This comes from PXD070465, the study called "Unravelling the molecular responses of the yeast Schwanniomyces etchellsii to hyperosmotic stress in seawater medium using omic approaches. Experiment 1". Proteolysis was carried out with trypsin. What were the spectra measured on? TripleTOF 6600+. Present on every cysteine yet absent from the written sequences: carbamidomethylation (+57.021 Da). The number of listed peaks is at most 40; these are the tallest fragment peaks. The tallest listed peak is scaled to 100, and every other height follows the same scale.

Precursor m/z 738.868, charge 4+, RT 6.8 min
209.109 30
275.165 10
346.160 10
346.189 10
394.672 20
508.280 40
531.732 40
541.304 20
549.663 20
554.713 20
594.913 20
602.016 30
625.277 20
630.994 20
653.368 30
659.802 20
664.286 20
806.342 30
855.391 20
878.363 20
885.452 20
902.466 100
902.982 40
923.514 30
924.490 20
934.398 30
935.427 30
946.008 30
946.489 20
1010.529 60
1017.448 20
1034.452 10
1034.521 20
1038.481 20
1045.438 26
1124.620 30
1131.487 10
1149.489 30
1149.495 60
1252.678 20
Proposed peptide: AHHQTSSGQQSPAQQQQLSAAQLHQQK
Probability correct: 0.90
Modifications: none
Chemical formula: C121H194N44O43
Monoisotopic mass: 2951.4346 Da
Cleavages seen: 9 of 26
Observed mass: 2951.443 Da
Order not fixed by the main ion series: A1-H3, Q4-G8, P12-L18, A20-Q22, L23-Q25, Q26-K27
Peak assignments: 275.165 is y2; 346.160 is b3; 394.672 is b8-H2O^2; 531.732 is b10^2; 630.994 is y17^3; 653.368 is y5; 806.342 is b8; 902.466 is y16^2; 923.514 is y8; 934.398 is b9; 946.008 is y17^2; 1010.529 is y9; 1045.438 is b10-NH3; 1131.487 is b11-H2O; 1149.495 is b11